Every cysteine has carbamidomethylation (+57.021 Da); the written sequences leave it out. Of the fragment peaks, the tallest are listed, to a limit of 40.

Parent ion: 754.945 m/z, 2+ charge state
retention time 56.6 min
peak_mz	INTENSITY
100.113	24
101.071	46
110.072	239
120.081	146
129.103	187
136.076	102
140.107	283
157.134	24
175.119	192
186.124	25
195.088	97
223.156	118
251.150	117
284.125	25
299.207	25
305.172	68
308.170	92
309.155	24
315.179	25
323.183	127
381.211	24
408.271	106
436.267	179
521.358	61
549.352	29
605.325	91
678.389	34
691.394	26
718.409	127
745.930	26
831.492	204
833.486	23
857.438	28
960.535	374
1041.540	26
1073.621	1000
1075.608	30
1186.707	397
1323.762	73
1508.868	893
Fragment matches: 110.072 immonium H | 175.119 y1 | 186.124 b2 | 195.088 internal GH | 223.156 internal HI-CO | 251.150 internal HI | 305.172 b3-H2O | 308.170 internal GHI | 323.183 b3 | 408.271 a4 | 436.267 b4 | 521.358 a5 | 549.352 b5 | 605.325 y5 | 678.389 b6 | 718.409 y6 | 831.492 y7 | 960.535 y8 | 1073.621 y9 | 1186.707 y10 | 1323.762 y11
Possible sequences:
  KGHILELLTEVTR - 99%
Mods: none
Intensity explained: 65%
Backbone bonds with an ion: 8 of 12
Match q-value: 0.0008
Observed mass: 1507.875 Da
Stretches of unproven order: K1-G2, T9-T12

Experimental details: Enzyme: trypsin. Instrument: Q Exactive HF.